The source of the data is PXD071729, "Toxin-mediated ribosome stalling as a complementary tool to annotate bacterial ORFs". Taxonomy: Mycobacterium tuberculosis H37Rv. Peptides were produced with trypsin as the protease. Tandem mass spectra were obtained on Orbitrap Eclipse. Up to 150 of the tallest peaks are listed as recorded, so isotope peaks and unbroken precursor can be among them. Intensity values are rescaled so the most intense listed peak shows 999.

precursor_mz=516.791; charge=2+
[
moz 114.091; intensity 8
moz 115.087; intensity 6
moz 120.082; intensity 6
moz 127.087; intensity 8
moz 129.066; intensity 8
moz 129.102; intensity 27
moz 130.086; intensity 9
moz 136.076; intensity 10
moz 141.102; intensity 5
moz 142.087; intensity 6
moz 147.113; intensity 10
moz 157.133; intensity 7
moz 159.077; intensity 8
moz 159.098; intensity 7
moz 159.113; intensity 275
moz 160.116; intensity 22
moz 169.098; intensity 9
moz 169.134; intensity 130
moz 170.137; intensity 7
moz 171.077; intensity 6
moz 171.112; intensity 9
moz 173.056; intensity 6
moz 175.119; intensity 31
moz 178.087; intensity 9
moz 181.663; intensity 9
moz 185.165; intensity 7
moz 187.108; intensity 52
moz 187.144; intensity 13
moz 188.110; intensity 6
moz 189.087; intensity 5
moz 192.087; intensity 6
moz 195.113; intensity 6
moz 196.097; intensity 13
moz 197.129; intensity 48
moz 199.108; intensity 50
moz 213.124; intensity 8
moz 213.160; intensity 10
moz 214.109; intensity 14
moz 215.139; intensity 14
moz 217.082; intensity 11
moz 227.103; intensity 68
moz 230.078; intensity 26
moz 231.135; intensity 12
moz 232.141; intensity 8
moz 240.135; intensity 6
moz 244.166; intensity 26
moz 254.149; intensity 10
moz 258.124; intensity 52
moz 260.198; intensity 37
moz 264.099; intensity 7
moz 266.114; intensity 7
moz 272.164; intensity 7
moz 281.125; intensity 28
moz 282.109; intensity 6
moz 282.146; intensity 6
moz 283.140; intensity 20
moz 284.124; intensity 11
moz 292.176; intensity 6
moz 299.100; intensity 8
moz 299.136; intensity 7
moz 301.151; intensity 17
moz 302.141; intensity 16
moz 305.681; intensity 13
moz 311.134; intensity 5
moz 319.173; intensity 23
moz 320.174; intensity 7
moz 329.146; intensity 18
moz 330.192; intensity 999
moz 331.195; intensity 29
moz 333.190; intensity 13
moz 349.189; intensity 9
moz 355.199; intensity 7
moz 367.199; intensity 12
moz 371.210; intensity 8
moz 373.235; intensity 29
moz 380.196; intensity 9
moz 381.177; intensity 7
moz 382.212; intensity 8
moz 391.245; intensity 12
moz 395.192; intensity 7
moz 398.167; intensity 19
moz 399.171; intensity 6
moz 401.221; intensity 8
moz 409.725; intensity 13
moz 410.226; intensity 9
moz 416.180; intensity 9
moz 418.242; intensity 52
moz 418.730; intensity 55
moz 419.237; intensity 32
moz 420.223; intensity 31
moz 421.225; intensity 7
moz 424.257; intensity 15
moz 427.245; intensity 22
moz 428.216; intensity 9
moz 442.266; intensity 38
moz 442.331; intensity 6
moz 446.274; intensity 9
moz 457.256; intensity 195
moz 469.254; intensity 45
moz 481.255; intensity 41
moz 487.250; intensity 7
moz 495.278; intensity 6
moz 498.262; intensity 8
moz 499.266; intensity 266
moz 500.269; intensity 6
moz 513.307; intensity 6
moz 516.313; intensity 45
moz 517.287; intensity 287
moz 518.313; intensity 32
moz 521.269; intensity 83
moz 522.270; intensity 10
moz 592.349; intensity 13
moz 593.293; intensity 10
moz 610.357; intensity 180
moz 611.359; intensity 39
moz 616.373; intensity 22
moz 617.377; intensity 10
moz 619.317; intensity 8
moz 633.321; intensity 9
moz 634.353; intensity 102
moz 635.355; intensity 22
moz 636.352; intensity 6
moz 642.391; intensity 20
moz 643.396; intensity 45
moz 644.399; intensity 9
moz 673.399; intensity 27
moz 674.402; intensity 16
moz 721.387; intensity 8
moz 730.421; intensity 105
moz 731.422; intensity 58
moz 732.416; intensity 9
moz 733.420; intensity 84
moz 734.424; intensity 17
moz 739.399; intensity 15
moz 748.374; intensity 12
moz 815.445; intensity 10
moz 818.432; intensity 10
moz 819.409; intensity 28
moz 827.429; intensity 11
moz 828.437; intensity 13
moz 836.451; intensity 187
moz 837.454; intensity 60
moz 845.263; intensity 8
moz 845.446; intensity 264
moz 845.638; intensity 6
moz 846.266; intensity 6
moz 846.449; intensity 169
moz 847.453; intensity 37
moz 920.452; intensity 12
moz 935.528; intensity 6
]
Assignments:
m/z 129.102: y1-H2O
m/z 130.086: y1-NH3
m/z 147.113: y1
m/z 169.134: a2
m/z 170.137: a2 iso1
m/z 197.129: b2
m/z 244.166: y2
m/z 305.681: y6²⁺
m/z 409.725: y8-H2O²⁺
m/z 410.226: y8-H2O²⁺ iso1
m/z 418.730: y8²⁺
m/z 424.257: y4-H2O
m/z 442.266: y4
m/z 513.307: y5
m/z 592.349: y6-H2O
m/z 610.357: y6
m/z 611.359: y6 iso1
m/z 721.387: y7-H2O
m/z 739.399: y7
m/z 836.451: y8
m/z 837.454: y8 iso1
m/z 935.528: y9
Suggested sequence: PVPEPAPTPK, 99%
Bonds covered: 8 of 9
Taxon: Mycobacterium tuberculosis
Observed mass: 1031.567 Da
Residues whose order the peaks leave open: P7-T8